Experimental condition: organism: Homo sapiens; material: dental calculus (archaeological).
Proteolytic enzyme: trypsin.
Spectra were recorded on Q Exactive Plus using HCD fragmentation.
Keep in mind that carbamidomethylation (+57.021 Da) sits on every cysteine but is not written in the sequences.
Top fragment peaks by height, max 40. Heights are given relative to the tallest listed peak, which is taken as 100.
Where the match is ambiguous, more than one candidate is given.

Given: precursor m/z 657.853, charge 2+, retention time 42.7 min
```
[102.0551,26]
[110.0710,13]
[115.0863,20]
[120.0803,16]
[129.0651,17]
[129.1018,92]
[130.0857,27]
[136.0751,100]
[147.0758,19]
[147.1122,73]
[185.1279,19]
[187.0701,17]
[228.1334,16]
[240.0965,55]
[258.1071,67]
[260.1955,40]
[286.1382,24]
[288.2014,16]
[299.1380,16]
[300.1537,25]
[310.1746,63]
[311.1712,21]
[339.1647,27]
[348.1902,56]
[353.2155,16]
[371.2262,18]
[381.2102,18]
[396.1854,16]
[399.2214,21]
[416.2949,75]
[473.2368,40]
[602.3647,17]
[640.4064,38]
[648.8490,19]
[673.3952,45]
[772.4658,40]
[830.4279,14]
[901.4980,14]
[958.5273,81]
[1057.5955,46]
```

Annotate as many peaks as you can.
147.1122 is y1 | 416.2949 is y3 | 602.3647 is y5 | 673.3952 is y6 | 772.4658 is y7 | 901.4980 is y8 | 958.5273 is y9 | 1057.5955 is y10 | 258.1071 is b2 | 129.1018 is y1-H2O | 130.0857 is y1-NH3 | 240.0965 is b2-H2O | 339.1647 is b3-H2O | 396.1854 is b4-H2O | 102.0551 is a1 | 648.8490 is p-H2O²⁺ | 187.0701 is internal GE | 228.1334 is internal QV | 286.1382 is internal VGE | 300.1537 is internal EVA

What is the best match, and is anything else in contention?
* EQVGEVAAN(deam)IRK, confident

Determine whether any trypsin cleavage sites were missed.
1: after R11.